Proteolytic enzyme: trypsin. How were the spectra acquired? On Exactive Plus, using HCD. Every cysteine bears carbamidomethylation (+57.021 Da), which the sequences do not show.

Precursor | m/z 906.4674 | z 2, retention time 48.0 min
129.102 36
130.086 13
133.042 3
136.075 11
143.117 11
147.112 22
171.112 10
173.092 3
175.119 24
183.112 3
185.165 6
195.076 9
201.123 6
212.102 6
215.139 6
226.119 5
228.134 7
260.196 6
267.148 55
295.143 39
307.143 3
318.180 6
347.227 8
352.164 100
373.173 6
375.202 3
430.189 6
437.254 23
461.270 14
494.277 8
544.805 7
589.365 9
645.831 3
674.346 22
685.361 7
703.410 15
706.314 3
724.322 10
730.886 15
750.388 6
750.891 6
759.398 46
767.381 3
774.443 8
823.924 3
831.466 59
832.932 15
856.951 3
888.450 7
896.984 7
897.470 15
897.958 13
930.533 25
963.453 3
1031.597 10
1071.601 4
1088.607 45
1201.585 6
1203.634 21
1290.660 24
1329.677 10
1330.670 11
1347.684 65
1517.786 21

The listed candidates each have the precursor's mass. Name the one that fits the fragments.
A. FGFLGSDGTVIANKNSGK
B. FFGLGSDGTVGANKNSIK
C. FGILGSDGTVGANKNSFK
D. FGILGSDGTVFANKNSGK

Answer: B
b and y ions with a match: 15 for A, 23 for B, 3 for C and 3 for D.

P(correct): 0.99
What each peak is:
b3 352.164
y14 1347.684
y8 831.466
a2 267.148
y16 2+ 759.398
y11 1088.607
b2 295.143
y1-H2O 129.102
y9 930.533
y13 1290.660
y1 147.112
y14 2+ 674.346
y12 1203.634
y16 1517.786
y17 2+ 832.932
y15 2+ 730.886
y6 703.410
y4 461.270
p-NH3 2+ 897.958
y1-NH3 130.086
internal-GL-CO 143.117
y14-H2O isotope 1330.670
y14-H2O 1329.677
internal-GL 171.112
b7 724.322
y5 589.365
y7 774.443
y3 347.227
internal-GLG 228.134
y11 2+ 544.805
y16-NH3 2+ 750.891
internal-TV 201.123
y16-H2O 2+ 750.388
internal-LGSD 373.173
y2 260.196
internal-FGL 318.180
b7-H2O 706.314
y17-H2O 2+ 823.924
internal-FGLG 375.202
y13 2+ 645.831
b10-H2O 963.453
internal-TV-H2O 183.112